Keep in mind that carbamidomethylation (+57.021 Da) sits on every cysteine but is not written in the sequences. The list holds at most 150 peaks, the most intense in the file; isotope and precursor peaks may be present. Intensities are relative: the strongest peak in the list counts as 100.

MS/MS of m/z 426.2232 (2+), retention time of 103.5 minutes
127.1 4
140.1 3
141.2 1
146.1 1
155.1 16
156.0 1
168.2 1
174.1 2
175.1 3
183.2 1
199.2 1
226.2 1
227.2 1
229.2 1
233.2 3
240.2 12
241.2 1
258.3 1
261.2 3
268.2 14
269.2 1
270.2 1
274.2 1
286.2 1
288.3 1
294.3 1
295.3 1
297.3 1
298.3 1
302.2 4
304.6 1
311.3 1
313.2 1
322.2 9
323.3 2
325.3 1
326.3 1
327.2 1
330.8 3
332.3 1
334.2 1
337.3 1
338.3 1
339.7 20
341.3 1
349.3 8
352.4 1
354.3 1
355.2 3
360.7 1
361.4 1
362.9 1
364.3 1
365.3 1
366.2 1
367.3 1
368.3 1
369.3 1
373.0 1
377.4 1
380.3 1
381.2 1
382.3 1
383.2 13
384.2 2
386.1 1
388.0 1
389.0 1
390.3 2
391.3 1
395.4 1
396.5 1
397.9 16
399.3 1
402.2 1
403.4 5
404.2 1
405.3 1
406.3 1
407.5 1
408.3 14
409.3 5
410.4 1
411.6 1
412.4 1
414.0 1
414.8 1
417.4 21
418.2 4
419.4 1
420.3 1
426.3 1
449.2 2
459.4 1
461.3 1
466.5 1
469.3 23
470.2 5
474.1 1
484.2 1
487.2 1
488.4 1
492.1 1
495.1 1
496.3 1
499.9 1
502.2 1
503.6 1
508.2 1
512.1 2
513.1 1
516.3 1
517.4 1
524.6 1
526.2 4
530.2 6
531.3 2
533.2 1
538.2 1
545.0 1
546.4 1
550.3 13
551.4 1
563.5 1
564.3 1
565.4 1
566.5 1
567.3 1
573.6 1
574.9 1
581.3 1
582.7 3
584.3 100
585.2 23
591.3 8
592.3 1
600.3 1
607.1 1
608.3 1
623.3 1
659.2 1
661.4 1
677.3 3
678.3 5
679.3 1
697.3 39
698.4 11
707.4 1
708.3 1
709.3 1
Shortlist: {"GPIDFFR": "high, 99%"}
Chemical formula: C41H58N10O10; Intensity explained: 63%; Bond coverage: 6 of 6; Order not shown by the fragments: none
What each peak is:
| m/z | ion |
|---|---|
| 127.1 | a_2+ |
| 155.1 | b_2+ |
| 175.1 | y_1+ |
| 240.2 | a_3+ |
| 268.2 | b_3+ |
| 322.2 | y_2+ |
| 349.3 | y_5++ |
| 355.2 | a_4+ |
| 383.2 | b_4+ |
| 384.2 | b_4+ iso1 |
| 397.9 | y_6++ |
| 417.4 | parent-H2O++ |
| 469.3 | y_3+ |
| 470.2 | y_3+ iso1 |
| 530.2 | b_5+ |
| 531.3 | b_5+ iso1 |
| 584.3 | y_4+ |
| 585.2 | y_4+ iso1 |
| 677.3 | b_6+ |
| 697.3 | y_5+ |
| 698.4 | y_5+ iso1 |

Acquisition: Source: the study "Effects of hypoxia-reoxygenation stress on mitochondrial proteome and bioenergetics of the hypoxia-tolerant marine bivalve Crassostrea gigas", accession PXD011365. The sample material stems from Magallana gigas. Experimental condition: material: gill mitochondria; extract: phosphoprotein-enriched mitochondrial proteins. Proteolysis was carried out with trypsin. Fragmentation = CID. Low-resolution MS/MS; allow 0.5 m/z on fragment masses.